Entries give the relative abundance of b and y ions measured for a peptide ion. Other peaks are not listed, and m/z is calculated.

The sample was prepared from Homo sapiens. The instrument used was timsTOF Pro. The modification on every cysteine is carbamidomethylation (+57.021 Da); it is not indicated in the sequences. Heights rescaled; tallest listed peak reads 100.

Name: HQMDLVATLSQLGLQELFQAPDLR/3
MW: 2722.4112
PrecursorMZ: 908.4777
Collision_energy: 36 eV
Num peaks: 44
266.125 20 b2
288.203 22 y2
398.195 24 b7²⁺
448.718 19 b8²⁺
500.283 17 y4
505.260 28 b9²⁺
512.192 16 b4
544.790 29 y9²⁺
548.776 26 b10²⁺
571.320 100 y5
608.820 33 y10²⁺
625.276 13 b5
665.362 19 y11²⁺
669.348 28 b12²⁺
693.872 10 y12²⁺
697.858 46 b13²⁺
699.378 80 y6
724.345 8 b6
750.414 29 y13²⁺
754.401 22 b14²⁺
795.382 17 b7
814.444 19 y14²⁺
818.430 19 b15²⁺
846.447 42 y7
857.960 15 y15²⁺
882.951 21 b16²⁺
896.429 19 b8
939.493 16 b17²⁺
959.531 49 y8
1000.544 28 y18²⁺
1009.514 26 b9
1013.027 15 b18²⁺
1077.057 16 b19²⁺
1088.573 18 y9
1096.546 14 b10
1112.575 12 b20²⁺
1216.632 16 y10
1218.615 5 b22²⁺
1224.604 13 b11
1329.716 9 y11
1337.688 15 b12
1386.738 16 y12
1394.710 13 b13
1507.794 10 b14

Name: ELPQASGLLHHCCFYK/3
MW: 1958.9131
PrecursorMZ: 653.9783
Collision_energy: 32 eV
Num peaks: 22
310.176 23 y2
457.245 7 y3
457.686 16 y6²⁺
526.215 39 y7²⁺
582.758 20 y8²⁺
617.275 13 y4
626.314 8 b6
639.300 16 y9²⁺
667.810 18 y10²⁺
711.326 24 y11²⁺
746.845 78 y12²⁺
777.306 14 y5
810.874 41 y13²⁺
825.879 10 b14²⁺
859.401 100 y14²⁺
914.365 32 y6
1051.424 20 y7
1164.508 5 y8
1277.592 8 y9
1334.613 4 y10
1421.645 4 y11
1492.682 2 y12

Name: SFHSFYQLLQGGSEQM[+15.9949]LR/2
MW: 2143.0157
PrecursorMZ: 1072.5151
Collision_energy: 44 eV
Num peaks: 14
372.167 76 b3
459.199 58 b4
563.297 99 y4
769.330 82 b6
779.372 65 y6
836.393 65 y7
893.415 100 y8
897.389 82 b7
1010.473 47 b8
1021.473 57 y9
1123.557 69 b9
1134.557 53 y10
1365.659 61 b12
1452.691 58 b13

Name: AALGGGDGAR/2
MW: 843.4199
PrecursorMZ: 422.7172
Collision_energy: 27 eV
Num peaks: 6
303.178 99 y3
475.226 65 y5
532.247 99 y6
589.269 100 y7
702.353 98 y8
773.390 90 y9

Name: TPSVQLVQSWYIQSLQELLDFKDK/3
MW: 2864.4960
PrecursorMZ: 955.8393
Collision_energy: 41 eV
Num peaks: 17
513.267 69 b5
624.845 56 y10²⁺
626.351 42 b6
652.330 73 y5
725.419 56 b7
765.414 68 y6
853.478 78 b8
878.498 39 y7
940.510 14 b9
1007.541 41 y8
1071.049 100 y17²⁺
1126.589 61 b10
1135.599 53 y9
1241.155 17 y20²⁺
1289.652 35 b11
1335.715 36 y11
1402.737 53 b12

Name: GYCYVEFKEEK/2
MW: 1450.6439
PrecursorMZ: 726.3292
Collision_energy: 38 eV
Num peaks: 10
381.123 77 b3
405.198 60 y3
533.293 39 y4
643.254 28 b5
680.361 28 y5
809.404 52 y6
908.472 100 y7
1071.536 16 y8
1231.566 30 y9
1305.546 35 b10

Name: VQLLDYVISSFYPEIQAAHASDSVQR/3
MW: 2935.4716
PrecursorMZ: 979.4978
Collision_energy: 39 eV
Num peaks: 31
228.134 85 b2
303.178 65 y2
341.218 39 b3
454.302 68 b4
489.278 45 y4
569.329 46 b5
585.286 53 y11²⁺
706.350 53 y13²⁺
732.393 78 b6
754.876 100 y14²⁺
762.374 40 y7
831.461 63 b7
836.408 59 y15²⁺
899.433 23 y8
909.942 51 y16²⁺
944.545 63 b8
953.458 33 y17²⁺
970.470 42 y9
996.974 75 y18²⁺
1031.577 39 b9
1041.507 32 y10
1053.516 76 y19²⁺
1103.050 93 y20²⁺
1118.609 6 b10
1169.566 73 y11
1184.582 99 y21²⁺
1242.095 32 y22²⁺
1282.650 50 y12
1298.638 53 y23²⁺
1355.180 66 y24²⁺
1508.745 33 y14

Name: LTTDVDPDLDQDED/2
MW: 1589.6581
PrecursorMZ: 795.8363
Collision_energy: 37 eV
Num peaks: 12
431.214 66 b4
506.173 100 y4
530.282 89 b5
645.309 100 b6
734.284 23 y6
742.362 47 b7
946.364 66 y8
970.473 64 b9
1061.391 36 y9
1085.500 78 b10
1160.459 43 y10
1328.585 38 b12

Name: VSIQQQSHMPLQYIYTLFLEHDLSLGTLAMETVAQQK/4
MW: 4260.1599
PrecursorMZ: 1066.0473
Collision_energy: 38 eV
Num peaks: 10
403.230 68 y3
467.737 100 y8²⁺
474.267 48 y4
573.336 51 y5
674.383 61 y6
803.426 8 y7
934.466 47 y8
1005.503 65 y9
1118.587 26 y10
1436.721 45 b24²⁺

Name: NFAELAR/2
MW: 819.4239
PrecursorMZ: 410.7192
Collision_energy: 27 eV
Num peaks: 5
333.156 100 b3
359.240 69 y3
488.283 75 y4
559.320 67 y5
706.388 44 y6

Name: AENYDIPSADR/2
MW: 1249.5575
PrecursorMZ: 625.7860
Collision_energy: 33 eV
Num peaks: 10
315.130 27 b3
448.215 48 y4
478.193 27 b4
545.268 68 y5
593.220 78 b5
658.352 42 y6
706.304 23 b6
773.379 100 y7
936.442 33 y8
1050.485 34 y9

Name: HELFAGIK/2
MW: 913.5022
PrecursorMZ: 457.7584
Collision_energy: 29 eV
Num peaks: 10
260.197 39 y2
267.109 100 b2
380.193 83 b3
388.255 50 y4
527.261 35 b4
535.324 37 y5
598.298 62 b5
648.408 37 y6
655.320 88 b6
777.451 65 y7